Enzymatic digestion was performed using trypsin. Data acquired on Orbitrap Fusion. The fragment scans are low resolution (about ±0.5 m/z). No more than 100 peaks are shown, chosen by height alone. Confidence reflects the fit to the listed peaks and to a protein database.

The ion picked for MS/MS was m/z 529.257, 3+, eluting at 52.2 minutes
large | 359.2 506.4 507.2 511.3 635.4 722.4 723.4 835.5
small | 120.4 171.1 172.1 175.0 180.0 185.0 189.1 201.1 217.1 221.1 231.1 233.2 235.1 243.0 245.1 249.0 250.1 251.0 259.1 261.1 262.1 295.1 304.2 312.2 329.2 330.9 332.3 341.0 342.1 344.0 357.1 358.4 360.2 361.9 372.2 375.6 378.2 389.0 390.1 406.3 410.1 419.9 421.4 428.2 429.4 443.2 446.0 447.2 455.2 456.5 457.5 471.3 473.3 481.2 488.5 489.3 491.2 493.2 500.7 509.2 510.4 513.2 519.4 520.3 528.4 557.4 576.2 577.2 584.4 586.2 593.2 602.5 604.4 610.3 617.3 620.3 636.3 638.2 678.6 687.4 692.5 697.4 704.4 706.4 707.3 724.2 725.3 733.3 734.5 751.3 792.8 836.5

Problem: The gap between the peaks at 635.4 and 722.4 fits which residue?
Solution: The gap amounts to 87.0; the matching residue is serine (S) at residue mass 87.0.

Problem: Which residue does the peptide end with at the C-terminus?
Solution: Arginine (R)

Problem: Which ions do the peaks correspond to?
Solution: 175.0 = y1 +R | 262.1 = y2 +S | 359.2 = y3 +P | 506.4 = y4 +F | 635.4 = y5 +E | 722.4 = y6 +S | 361.9 = y6++ | 835.5 = y7 +I | 249.0 = b2 +FT | 509.2 = b4 +ME | 751.3 = b6 +EL | 342.1 = y3-NH3 | 221.1 = a2 | 360.2 = y3 isotope | 507.2 = y4 isotope | 636.3 = y5 isotope | 723.4 = y6 isotope | 836.5 = y7 isotope

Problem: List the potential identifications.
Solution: {"FTMEELISEFPSR": 0.98}